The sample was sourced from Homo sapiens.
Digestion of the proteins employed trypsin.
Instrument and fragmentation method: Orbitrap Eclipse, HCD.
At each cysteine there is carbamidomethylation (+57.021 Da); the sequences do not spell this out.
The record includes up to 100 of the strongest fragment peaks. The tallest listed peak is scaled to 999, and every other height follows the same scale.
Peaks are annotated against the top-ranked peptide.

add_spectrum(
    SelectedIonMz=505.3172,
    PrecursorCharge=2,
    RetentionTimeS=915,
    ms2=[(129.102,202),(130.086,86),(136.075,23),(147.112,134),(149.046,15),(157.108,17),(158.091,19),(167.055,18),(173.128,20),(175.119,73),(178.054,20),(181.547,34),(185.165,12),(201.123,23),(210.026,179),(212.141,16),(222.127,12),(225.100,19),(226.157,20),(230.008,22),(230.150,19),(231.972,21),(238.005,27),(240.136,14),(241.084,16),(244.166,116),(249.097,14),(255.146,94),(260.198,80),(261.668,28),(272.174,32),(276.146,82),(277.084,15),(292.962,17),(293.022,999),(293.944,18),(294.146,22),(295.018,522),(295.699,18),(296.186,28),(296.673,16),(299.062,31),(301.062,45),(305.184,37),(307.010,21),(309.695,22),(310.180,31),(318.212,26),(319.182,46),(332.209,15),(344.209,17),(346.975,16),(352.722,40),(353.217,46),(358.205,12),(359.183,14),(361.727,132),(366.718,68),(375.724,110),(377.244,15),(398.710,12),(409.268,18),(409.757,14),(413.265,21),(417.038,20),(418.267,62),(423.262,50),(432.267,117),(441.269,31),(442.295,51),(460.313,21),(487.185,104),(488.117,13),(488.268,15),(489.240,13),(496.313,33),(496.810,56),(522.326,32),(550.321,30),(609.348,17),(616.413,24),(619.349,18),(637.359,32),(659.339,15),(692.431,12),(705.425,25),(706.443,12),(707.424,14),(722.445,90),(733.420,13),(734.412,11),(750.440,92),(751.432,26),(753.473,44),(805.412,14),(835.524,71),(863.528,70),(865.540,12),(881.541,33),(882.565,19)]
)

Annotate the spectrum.
y1 147.112
y2 260.198
y4 460.313
b3 413.265
b4 550.321
b5 637.359
b5^2 319.182
b6 750.440
b6^2 375.724
b7 863.528
b7^2 432.267
y1-H2O 129.102
y1-NH3 130.086
y6-H2O 707.424
y7-H2O 835.524
y7-H2O^2 418.267
b5-H2O 619.349
b5-H2O^2 310.180
b6-NH3 733.420
b6-H2O^2 366.718
b7-H2O^2 423.262
a4 522.326
a6 722.445
prec-H2O^2 496.313
prec-NH3^2 496.810

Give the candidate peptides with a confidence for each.
RKQHSLLK
Probability: 95%